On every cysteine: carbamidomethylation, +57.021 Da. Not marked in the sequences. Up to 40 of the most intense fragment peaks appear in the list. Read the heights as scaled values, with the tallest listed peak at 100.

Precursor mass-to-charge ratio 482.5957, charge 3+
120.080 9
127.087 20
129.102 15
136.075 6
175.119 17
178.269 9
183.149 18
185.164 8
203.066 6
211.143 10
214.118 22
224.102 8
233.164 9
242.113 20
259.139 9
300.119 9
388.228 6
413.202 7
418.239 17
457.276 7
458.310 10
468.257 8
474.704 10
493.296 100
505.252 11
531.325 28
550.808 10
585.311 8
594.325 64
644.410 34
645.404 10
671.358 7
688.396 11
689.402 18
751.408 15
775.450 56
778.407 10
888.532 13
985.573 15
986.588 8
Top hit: SK(carb)SDPIMLLKDR - 75% / (carb)-SKSDPIMLLKDR - 10%
Positional isomers that this scan does not fully resolve.
Protein's organism: Mus musculus
Labelled peaks, taking the likeliest candidate: y8++ at 493.296 | y10++ at 594.325 | y6+ at 775.450 | y5+ at 644.410 | y4+ at 531.325 | b2-NH3+ at 242.113 | int. PI-CO at 183.149 | y3+ at 418.239 | y1+ at 175.119 | y8+ at 985.573 | y7+ at 888.532 | y9++ at 550.808 | int. PI at 211.143 | int. SDP at 300.119 | b2+ at 259.139 | y11-NH3++ at 671.358 | int. SDPI at 413.202 | int. SD at 203.066 | y6++ at 388.228

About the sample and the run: The origin of the sample is Mus musculus. Conditions of this sample: material: kidney; time: adult; extract: 80S ribosome (monosome) proteins. Protein cleavage by trypsin. The mass spectrometer used was Orbitrap Fusion Lumos, with HCD as the fragmentation method.